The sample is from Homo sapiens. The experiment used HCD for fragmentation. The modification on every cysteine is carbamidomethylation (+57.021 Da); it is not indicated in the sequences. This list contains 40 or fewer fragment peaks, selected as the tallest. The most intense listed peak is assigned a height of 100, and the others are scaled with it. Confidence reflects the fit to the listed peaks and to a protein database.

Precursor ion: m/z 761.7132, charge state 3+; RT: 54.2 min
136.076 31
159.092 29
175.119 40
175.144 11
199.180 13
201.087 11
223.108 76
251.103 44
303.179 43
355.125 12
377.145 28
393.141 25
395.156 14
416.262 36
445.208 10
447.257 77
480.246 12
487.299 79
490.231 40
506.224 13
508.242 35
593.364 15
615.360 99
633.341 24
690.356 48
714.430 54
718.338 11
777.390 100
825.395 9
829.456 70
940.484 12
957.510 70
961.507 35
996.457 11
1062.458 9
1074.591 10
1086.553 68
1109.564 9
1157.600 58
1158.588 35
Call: SYSGIIDYNLAEQDVQALQR [0.99]
Mods: none
Elemental formula: C99H155N27O35
Calculated monoisotopic mass: 2282.1179 Da
Backbone bonds with an ion: 13 of 19
Organism: Homo sapiens
Observed mass: 2282.118 Da
Stretches of unproven order: S1-Y2, S3-G4, I6-L10
Annotation: imm(Y) 136.076, y1 175.119, AE internal 201.087, a2 223.108, b2 251.103, y2 303.179, b4-H2O 377.145, DYN internal 393.141, b4 395.156, y3 416.262, a5 480.246, y4 487.299, b5-H2O 490.231, IDYN internal 506.224, b5 508.242, y5 615.360, y6 714.430, b7-H2O 718.338, y7 829.456, y8-NH3 940.484, y8 957.510, y9 1086.553, y10 1157.600